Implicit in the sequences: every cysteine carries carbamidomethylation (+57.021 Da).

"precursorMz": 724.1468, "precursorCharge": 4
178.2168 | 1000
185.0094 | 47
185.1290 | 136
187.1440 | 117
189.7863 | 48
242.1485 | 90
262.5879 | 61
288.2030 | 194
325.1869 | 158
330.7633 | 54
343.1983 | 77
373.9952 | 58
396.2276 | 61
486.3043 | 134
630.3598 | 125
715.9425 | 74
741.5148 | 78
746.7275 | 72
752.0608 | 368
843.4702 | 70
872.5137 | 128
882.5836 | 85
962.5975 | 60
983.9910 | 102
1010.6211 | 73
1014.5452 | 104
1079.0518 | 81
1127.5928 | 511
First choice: LALQTIPEDLDLRDDSLLK(gg)NLDIR (strong)
Mods: a diglycine remnant of ubiquitin on K19
Matched intensity: 42%
Bonds covered: 6 of 23
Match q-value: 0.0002
Measured neutral mass: 2892.558 Da
Marked peaks:
- 288.2030: y2 +IR
- 630.3598: y5 +NLD
- 1014.5452: y16++
- 1079.0518: y17++ +E
- 1127.5928: y18++ +P
- 752.0608: y18+++
- 185.1290: b2 +LA
- 325.1869: internal LQT-H2O
- 343.1983: internal LQT

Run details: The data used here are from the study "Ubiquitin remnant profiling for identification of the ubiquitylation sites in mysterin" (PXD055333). The origin of the sample is Homo sapiens. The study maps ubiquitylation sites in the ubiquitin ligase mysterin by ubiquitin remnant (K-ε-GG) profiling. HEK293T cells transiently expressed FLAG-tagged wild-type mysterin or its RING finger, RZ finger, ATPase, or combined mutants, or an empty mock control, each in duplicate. Sample conditions: strain: HEK293T; material: cells; genotype: mysterin RZ finger mutant (H4509A) overexpression; extract: K-ε-GG ubiquitin remnant peptide enrichment. Enzyme: trypsin. Instrument: Orbitrap Fusion Lumos, HCD.